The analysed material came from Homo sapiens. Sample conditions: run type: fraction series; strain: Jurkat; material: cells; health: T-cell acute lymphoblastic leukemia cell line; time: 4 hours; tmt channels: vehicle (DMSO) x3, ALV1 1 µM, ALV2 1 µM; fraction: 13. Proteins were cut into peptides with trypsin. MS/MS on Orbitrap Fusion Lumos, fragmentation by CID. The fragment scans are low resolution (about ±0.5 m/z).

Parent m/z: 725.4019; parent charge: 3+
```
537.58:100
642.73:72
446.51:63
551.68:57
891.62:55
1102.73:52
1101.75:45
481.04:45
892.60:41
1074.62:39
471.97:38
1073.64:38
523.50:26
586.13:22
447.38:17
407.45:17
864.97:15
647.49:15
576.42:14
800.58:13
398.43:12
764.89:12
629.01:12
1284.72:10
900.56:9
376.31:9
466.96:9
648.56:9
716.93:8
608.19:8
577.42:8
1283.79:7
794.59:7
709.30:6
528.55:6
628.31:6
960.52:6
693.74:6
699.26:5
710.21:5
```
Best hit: [TMT6plex]-ETEHSFIPLPFAEAK[TMT6plex], 0.99
Modifications: a TMT 6/10/11-plex tag on the N-terminus and a TMT 6/10/11-plex tag on K15
Elemental formula: C96[13C]8H158N20[15N]2O28
Monoisotopic mass: 2173.1825 Da
Mass error: +0.6 ppm
Explained intensity: 65%
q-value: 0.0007
Source protein: Centrosomal protein of 295 kDa (CEP295, Q9C0D2)
Protein positions: 1650-1664
Order not fixed by the main ion series: E1-S5
What each peak is:
376.31: y1 +K[TMT6plex]
447.38: y2 +A
576.42: y3 +E
647.49: y4 +A
794.59: y5 +F
891.62: y6 +P
446.51: y6++
1101.75: y8 +PL
551.68: y8++
608.19: y9++ +I
407.45: b5++
960.52: b6 +F
481.04: b6++
1073.64: b7 +I
537.58: b7++
586.13: b8++ +P
1283.79: b9 +L
642.73: b9++
764.89: b11++ +PF
528.55: b7-H2O++